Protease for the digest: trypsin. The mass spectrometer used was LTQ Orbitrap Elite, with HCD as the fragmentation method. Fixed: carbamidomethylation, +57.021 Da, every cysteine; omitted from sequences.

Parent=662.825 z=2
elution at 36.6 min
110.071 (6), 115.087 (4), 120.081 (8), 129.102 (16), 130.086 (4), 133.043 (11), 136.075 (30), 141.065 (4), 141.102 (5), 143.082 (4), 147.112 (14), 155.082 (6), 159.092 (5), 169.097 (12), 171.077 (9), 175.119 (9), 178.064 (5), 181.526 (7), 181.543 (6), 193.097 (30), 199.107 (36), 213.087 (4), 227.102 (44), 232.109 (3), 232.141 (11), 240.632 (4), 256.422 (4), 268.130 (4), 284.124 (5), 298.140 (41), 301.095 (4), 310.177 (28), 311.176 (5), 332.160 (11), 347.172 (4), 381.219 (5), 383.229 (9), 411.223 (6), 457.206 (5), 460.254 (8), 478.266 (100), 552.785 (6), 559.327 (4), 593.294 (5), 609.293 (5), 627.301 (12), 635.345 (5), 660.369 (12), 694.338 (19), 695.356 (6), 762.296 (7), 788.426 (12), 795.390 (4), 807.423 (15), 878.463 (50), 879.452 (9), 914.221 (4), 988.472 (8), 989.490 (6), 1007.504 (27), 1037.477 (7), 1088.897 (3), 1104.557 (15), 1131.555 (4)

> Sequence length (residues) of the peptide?
Residue count: 12.

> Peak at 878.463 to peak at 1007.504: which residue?
The distance between the peaks is 129.041, which fits the residue mass of glutamate (E), 129.043.

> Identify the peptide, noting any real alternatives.
GYPEALTDPAYK
Match probability: 99%

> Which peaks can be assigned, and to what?
| m/z | ion |
|---|---|
| 129.10 | y1-H2O+ |
| 130.09 | y1-NH3+ |
| 136.08 | immonium Y |
| 141.10 | int. PA-CO |
| 147.11 | y1+ |
| 169.10 | int. PA |
| 193.10 | a2+ |
| 199.11 | int. PE-CO |
| 213.09 | int. DP |
| 227.10 | int. PE |
| 284.12 | int. DPA |
| 298.14 | int. PEA |
| 310.18 | y2+ |
| 332.16 | int. PAY |
| 411.22 | int. PEAL |
| 460.25 | y4-H2O+ |
| 478.27 | y4+ |
| 552.79 | y10++ |
| 593.29 | y5+ |
| 627.30 | int. PEALTD |
| 694.34 | y6+ |
| 807.42 | y7+ |
| 878.46 | y8+ |
| 989.49 | y9-H2O+ |
| 1007.50 | y9+ |
| 1104.56 | y10+ |

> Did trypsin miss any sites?
Missed cleavages: none.

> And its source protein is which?
Carbamoyl-phosphate synthase [ammonia], mitochondrial (Cps1, Q8C196), residues 79 to 90.

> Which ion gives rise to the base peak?
It is y4+ at m/z 478.266: the last 4 residues (PAYK), charge 1+.

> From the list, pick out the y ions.
y1, y2, y4, y5, y6, y7, y8, y9 and y10.